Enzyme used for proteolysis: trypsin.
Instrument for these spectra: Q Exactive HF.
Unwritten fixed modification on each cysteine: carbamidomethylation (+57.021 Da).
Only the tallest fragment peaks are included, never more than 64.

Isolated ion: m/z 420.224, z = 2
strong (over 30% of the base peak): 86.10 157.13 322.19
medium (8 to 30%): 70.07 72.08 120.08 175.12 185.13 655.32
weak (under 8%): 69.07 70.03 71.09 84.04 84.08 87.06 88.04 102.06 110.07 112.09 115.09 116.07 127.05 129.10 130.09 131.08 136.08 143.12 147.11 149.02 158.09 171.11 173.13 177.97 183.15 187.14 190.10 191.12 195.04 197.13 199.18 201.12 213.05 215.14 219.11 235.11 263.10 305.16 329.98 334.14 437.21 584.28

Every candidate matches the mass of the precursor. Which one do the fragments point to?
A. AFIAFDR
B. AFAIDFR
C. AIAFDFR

Option C.

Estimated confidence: very strong, 98%
What each peak is:
* 86.10 = imm L/I
* 88.04 = imm D
* 112.09 = imm R-NH3
* 120.08 = imm F
* 157.13 = a2+
* 158.09 = y1-NH3+
* 175.12 = y1+
* 185.13 = b2+
* 191.12 = int. AF-CO
* 219.11 = int. AF
* 235.11 = int. FD-CO
* 263.10 = int. FD
* 305.16 = y2-NH3+
* 322.19 = y2+
* 334.14 = int. AFD
* 437.21 = y3+
* 584.28 = y4+
* 655.32 = y5+